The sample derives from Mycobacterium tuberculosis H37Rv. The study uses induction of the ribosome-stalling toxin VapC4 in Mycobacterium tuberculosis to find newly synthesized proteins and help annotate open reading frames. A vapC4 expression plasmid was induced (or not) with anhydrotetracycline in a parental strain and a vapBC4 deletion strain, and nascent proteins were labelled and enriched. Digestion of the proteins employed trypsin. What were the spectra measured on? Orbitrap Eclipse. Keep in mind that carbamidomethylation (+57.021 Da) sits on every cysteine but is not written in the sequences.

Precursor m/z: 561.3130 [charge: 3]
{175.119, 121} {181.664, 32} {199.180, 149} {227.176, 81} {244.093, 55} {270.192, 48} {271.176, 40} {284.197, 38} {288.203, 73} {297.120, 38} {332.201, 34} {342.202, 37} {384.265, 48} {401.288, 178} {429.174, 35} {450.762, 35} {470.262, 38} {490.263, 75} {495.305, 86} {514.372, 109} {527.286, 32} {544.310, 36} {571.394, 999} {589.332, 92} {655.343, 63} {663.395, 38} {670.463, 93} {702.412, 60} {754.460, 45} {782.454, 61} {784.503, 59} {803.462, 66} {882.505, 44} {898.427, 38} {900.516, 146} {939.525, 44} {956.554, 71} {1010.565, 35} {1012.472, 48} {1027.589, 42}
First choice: LLDQGQAGDNVGLLLR, 99%
Modifications: none; Formula: C72H124N22O24; Theoretical neutral mass: 1680.9159 Da; Precursor mass error: +0.8 ppm; Bond coverage: 13 of 15; Protein: Elongation factor Tu (tuf, P9WNN1); Location: 267-282; Precursor neutral mass: 1680.917 Da; Order not fixed by the main ion series: G8-D9
Fragment assignments:
175.119: y1
199.180: a2
227.176: b2
244.093: int. DQ
270.192: y2-H2O
271.176: y2-NH3
284.197: int. GLL
288.203: y2
342.202: b3
384.265: y3-NH3
401.288: y3
429.174: int. DQGQ
470.262: b4
514.372: y4
527.286: b5
571.394: y5
655.343: b6
670.463: y6
784.503: y7
882.505: y8-NH3
898.427: b9
939.525: y9-NH3
956.554: y9
1010.565: y10-NH3
1012.472: b10
1027.589: y10